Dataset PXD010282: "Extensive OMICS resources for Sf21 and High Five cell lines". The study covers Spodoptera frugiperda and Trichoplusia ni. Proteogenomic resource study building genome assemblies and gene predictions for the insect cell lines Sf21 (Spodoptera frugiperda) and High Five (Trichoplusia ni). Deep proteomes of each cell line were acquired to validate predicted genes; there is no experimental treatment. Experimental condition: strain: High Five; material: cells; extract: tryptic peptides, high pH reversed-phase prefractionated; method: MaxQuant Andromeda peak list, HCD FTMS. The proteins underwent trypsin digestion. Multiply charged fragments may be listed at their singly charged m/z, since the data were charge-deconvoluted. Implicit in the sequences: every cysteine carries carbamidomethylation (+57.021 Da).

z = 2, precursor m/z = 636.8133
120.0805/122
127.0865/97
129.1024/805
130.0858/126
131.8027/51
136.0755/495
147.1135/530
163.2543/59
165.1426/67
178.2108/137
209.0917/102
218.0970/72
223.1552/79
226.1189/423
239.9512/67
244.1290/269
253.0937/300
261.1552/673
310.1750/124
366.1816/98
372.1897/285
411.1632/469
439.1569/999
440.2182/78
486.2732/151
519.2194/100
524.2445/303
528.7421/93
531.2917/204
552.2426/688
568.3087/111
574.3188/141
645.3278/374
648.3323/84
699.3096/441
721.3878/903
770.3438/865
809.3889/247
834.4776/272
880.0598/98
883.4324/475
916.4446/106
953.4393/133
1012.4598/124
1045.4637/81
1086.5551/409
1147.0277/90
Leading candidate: ADDHIFALENK
Confidence: almost certain, 99%
Chemical formula: C56H85N15O19; Monoisotopic mass: 1271.6146 Da; Explained intensity: 72%; Bonds covered: 9 of 10; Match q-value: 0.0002; Protein: Probable prefoldin subunit 6 (LOC113505957, A0A7E5WVT9); Location: 90-100; Precursor neutral mass: 1271.612 Da
Marked peaks: b4 439.16; y6 721.39; b7 770.34; y1-H2O 129.10; b5 552.24; y2 261.16; y1 147.11; b8 883.43; a4 411.16; b6 699.31; y9 1086.56; a5 524.24; internal DH 253.09; y3-H2O 372.19; y7 834.48; y2-NH3 244.13; y8++ 486.27; y5 574.32; y1-NH3 130.09; b9 1012.46; immonium F 120.08